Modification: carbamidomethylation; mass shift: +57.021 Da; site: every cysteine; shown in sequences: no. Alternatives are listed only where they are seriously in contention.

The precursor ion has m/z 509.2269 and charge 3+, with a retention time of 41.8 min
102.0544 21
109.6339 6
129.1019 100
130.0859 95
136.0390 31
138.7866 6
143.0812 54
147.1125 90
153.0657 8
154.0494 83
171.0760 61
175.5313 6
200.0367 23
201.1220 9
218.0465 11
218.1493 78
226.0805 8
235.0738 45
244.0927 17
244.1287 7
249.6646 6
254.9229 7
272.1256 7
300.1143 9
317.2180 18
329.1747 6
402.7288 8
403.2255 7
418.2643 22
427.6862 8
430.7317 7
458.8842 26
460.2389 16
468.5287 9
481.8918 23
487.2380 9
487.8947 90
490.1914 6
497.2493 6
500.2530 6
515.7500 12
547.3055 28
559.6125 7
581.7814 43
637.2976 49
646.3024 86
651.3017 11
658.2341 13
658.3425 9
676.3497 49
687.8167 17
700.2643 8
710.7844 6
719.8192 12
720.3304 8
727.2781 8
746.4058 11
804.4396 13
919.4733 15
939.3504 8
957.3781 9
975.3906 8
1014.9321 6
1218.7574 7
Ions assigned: 147.1125 = y_1 +K, 218.1493 = y_2 +A, 317.2180 = y_3 +V, 418.2643 = y_4 +T, 547.3055 = y_5 +E, 676.3497 = y_6 +E, 804.4396 = y_7 +K, 402.7288 = y_7++, 919.4733 = y_8 +D, 460.2389 = y_8++, 581.7814 = y_10++ +NE, 646.3024 = y_11++ +E, 719.8192 = y_12++ +M[+15.9949], 235.0738 = b_2 +SM[+15.9949], 129.1019 = y_1-H2O, 130.0859 = y_1-NH3, 201.1220 = y_2-NH3, 658.3425 = y_6-H2O, 515.7500 = y_9-H2O++, 637.2976 = y_11-H2O++, 687.8167 = y_12-CH4SO++, 171.0760 = b_2-CH4SO, 658.2341 = b_6-CH4SO, 487.8947 = precursor-CH4SO+++, 226.0805 = int. EN-H2O, 244.0927 = int. EN, 244.1287 = int. DK, 102.0544 = immonium E
Suggested sequence: SM[+15.9949]ENEDKEETVAK, 99%
PTMs: oxidation on M2
Elemental formula: C60H100N16O28S
Precursor error: -1.6 ppm
Share of listed intensity explained: 69%
Cleavages seen: 11 of 12
Observed mass: 1524.659 Da

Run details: Sampled organism(s): Homo sapiens. Protein digestion was performed with trypsin. Fragmented by HCD.